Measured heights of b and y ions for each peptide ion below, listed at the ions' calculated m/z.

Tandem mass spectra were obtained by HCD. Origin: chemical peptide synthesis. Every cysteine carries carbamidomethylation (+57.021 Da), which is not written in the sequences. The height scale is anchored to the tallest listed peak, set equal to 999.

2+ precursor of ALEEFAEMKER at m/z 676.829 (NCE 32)
<pre>
(175.12 232) y1
(185.13 952) b2
(304.16 141) y2
(314.17 299) b3
(346.67 15) y5(2+)
(382.19 57) y6(2+)
(432.26 178) y3
(443.21 182) b4
(455.73 248) y7(2+)
(520.25 169) y8(2+)
(563.30 476) y4
(584.77 440) y9(2+)
(590.28 45) b5
(641.31 225) y10(2+)
(661.32 30) b6
(692.34 513) y5
(763.38 999) y6
(790.36 19) b7
(910.45 972) y7
(921.40 6) b8
(1039.49 666) y8
(1168.53 747) y9
(1178.54 21) b10
(1281.61 16) y10
</pre>

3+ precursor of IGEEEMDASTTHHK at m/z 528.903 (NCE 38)
<pre>
(147.11 282) y1
(171.11 651) b2
(211.12 29) y3(2+)
(261.64 20) y4(2+)
(284.17 999) y2
(300.16 181) b3
(312.17 76) y5(2+)
(355.68 122) y6(2+)
(391.20 168) y7(2+)
(421.23 509) y3
(429.20 82) b4
(448.71 129) y8(2+)
(514.23 195) y9(2+)
(522.28 379) y4
(578.76 96) y10(2+)
(623.33 436) y5
(643.28 133) y11(2+)
(689.28 20) b6
(707.80 23) y12(2+)
(710.36 777) y6
(736.31 180) y13(2+)
(781.40 761) y7
(804.31 77) b7
(896.42 922) y8
(1027.46 539) y9
(1156.51 187) y10
(1285.55 81) y11
</pre>

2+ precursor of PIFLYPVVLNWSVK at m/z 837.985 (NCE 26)
<pre>
(147.11 29) y1
(211.14 445) b2
(246.18 15) y2
(333.21 34) y3
(358.21 705) b3
(471.30 612) b4
(519.29 28) y4
(602.84 56) y10(2+)
(633.34 60) y5
(634.36 476) b5
(731.41 22) b6
(732.92 16) y12(2+)
(746.42 58) y6
(830.48 17) b7
(845.49 45) y7
(929.55 16) b8
(944.56 27) y8
(1041.61 999) y9
(1204.67 289) y10
(1317.76 101) y11
(1464.82 161) y12
(1577.91 7) y13
</pre>

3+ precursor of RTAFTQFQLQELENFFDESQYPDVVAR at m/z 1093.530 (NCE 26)
<pre>
(165.10 3) b3(2+)
(175.12 76) y1
(246.16 263) y2
(258.16 18) b2
(328.69 17) y6(2+)
(329.19 34) b3
(345.22 280) y3
(353.19 14) b6(2+)
(410.22 11) y7(2+)
(426.72 14) b7(2+)
(444.29 100) y4
(474.25 3) y8(2+)
(476.26 91) b4
(490.75 40) b8(2+)
(517.77 3) y9(2+)
(547.29 54) b9(2+)
(559.32 39) y5
(577.31 50) b5
(611.32 56) b10(2+)
(656.37 999) y6
(675.84 229) b11(2+)
(705.37 126) b6
(713.34 19) y12(2+)
(732.39 64) b12(2+)
(786.87 11) y13(2+)
(796.91 63) b13(2+)
(819.44 420) y7
(843.89 7) y14(2+)
(852.44 93) b7
(853.93 79) b14(2+)
(908.41 7) y15(2+)
(927.46 274) b15(2+)
(947.49 145) y8
(964.95 5) y16(2+)
(980.49 152) b8
(1001.00 19) b16(2+)
(1034.53 199) y9
(1058.51 24) b17(2+)
(1093.58 330) b9
(1123.03 31) b18(2+)
(1150.05 5) y19(2+)
(1163.57 90) y10
(1166.55 30) b19(2+)
(1214.08 8) y20(2+)
(1221.64 108) b10
(1230.58 28) b20(2+)
(1278.60 173) y11
(1312.11 48) b21(2+)
(1350.68 85) b11
(1425.66 165) y12
(1463.76 57) b12
(1467.68 5) b24(2+)
(1572.73 37) y13
(1592.81 60) b13
(1686.78 35) y14
(1706.85 24) b14
(1815.82 14) y15
(1853.92 13) b15
</pre>

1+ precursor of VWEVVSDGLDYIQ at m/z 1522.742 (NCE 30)
<pre>
(147.08 72) y1
(260.16 87) y2
(286.15 308) b2
(415.20 999) b3
(514.27 723) b4
(613.33 251) b5
(815.39 75) b7
(872.41 104) b8
(985.50 73) b9
(1100.53 85) b10
(1263.59 52) b11
</pre>

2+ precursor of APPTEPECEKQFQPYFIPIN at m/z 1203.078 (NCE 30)
<pre>
(133.06 47) y1
(169.10 247) b2
(246.14 134) y2
(266.15 43) b3
(343.20 999) y3
(367.20 57) b4
(456.28 136) y4
(496.24 311) b5
(603.35 9) y5
(707.82 9) b12(2+)
(722.34 34) b7
(771.85 11) b13(2+)
(820.37 17) b14(2+)
(863.47 34) y7
(882.37 32) b8
(901.91 27) b15(2+)
(975.44 47) b16(2+)
(1011.41 45) b9
(1031.98 20) b17(2+)
(1139.50 27) b10
(1167.56 9) y19(2+)
(1267.56 39) b11
(1414.63 43) b12
(1542.69 92) b13
(1683.82 11) y13
(1949.87 12) b16
</pre>

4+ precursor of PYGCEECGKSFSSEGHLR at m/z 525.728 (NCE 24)
<pre>
(175.12 39) y1
(213.13 26) y3(2+)
(241.65 155) y4(2+)
(261.12 141) b2
(288.20 45) y2
(349.68 53) y6(2+)
(393.20 49) y7(2+)
(425.26 29) y3
(455.55 75) y12(3+)
(466.73 24) y8(2+)
(482.28 152) y4
(498.56 37) y13(3+)
(510.25 110) y9(2+)
(594.92 84) y15(3+)
(602.81 128) y11(2+)
(604.90 44) b16(3+)
(607.22 53) b5
(611.33 65) y5
(613.93 999) y16(3+)
(668.28 530) y17(3+)
(682.82 319) y12(2+)
(698.36 57) y6
(701.77 25) b12(2+)
(736.26 74) b6
(745.29 29) b13(2+)
(747.34 73) y13(2+)
(785.39 60) y7
(809.81 39) b14(2+)
(811.86 140) y14(2+)
(920.39 60) y16(2+)
</pre>

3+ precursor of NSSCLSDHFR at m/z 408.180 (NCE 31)
<pre>
(175.12 265) y1
(202.08 128) b2
(230.13 223) y3(2+)
(287.64 97) y4(2+)
(322.19 213) y2
(331.16 486) y5(2+)
(387.70 420) y6(2+)
(459.25 469) y3
(467.71 297) y7(2+)
(511.23 97) y8(2+)
(554.75 35) y9(2+)
(574.27 246) y4
(661.31 999) y5
(774.39 417) y6
(934.42 87) y7
</pre>

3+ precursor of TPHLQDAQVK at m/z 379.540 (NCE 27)
<pre>
(147.11 161) y1
(246.18 140) y2
(280.66 26) y5(2+)
(289.16 38) b5(2+)
(336.17 156) b3
(346.67 57) b6(2+)
(374.24 53) y3
(382.19 19) b7(2+)
(445.28 220) y4
(449.25 58) b4
(469.76 358) y8(2+)
(518.28 999) y9(2+)
(560.30 340) y5
(577.31 13) b5
(688.36 132) y6
(692.34 47) b6
(763.37 34) b7
(801.45 309) y7
(891.43 18) b8
(938.51 38) y8
</pre>

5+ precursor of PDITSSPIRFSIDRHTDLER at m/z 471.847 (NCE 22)
<pre>
(175.12 19) y1
(213.09 93) b2
(304.16 14) y2
(309.50 15) y7(3+)
(317.16 17) y5(2+)
(326.17 36) b3
(417.25 69) y3
(427.22 36) b4
(514.25 47) b5
(521.26 33) y8(2+)
(532.27 16) y4
(553.30 70) y13(3+)
(574.97 46) b15(3+)
(585.65 999) y14(3+)
(601.28 23) b6
(614.66 174) y15(3+)
(643.67 133) y16(3+)
(646.99 18) b17(3+)
(677.35 222) y17(3+)
</pre>

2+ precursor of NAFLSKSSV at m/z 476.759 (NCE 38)
<pre>
(118.09 219) y1
(186.09 888) b2
(205.12 195) y2
(292.15 70) y3
(333.16 673) b3
(384.22 38) y7(2+)
(420.25 612) y4
(507.28 999) y5
(620.36 513) y6
(748.40 31) b7
(767.43 179) y7
</pre>